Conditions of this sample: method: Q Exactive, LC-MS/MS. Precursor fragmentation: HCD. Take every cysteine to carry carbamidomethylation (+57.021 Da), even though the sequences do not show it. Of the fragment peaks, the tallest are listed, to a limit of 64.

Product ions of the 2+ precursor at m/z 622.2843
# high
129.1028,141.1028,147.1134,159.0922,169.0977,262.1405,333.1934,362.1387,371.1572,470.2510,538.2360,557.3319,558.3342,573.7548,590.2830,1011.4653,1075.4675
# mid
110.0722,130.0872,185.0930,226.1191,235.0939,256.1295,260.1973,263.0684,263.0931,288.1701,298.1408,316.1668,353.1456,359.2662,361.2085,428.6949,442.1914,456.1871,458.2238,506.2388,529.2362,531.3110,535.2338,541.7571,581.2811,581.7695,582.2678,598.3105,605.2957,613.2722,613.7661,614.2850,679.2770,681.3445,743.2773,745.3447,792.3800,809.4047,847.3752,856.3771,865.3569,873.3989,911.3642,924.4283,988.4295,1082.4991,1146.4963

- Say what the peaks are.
  110.0722: H immonium
129.1028: y1-H2O
130.0872: y1-NH3
141.1028: a2
147.1134: y1
159.0922: W immonium
169.0977: b2
256.1295: b3
316.1668: y2-NH3
333.1934: y2
353.1456: b4-H2O
371.1572: b4
428.6949: y6-NH3++
456.1871: b8++
470.2510: y3
506.2388: y8-CH4SO++
529.2362: y8-H2O++
538.2360: y8++
541.7571: y9-CH4SO++
573.7548: y9++
581.2811: y4-NH3
590.2830: precursor-CH4SO++
598.3105: y4
613.2722: precursor-H2O++
613.7661: precursor-NH3++
681.3445: y5-CH4SO
745.3447: y5
809.4047: y6-CH4SO
847.3752: b8-CH4SO
856.3771: y6-NH3
873.3989: y6
911.3642: b8
924.4283: y7-CH4SO
988.4295: y7
1011.4653: y8-CH4SO
1075.4675: y8
1082.4991: y9-CH4SO
1146.4963: y9

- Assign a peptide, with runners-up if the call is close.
  PASDQM(ox)QHWK
Confidence in the match: near certain, 99%
Other possibilities: n/a

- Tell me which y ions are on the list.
  y1, y2, y3, y4, y5, y6, y7, y8 and y9.

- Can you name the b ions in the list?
  b2, b3, b4 and b8.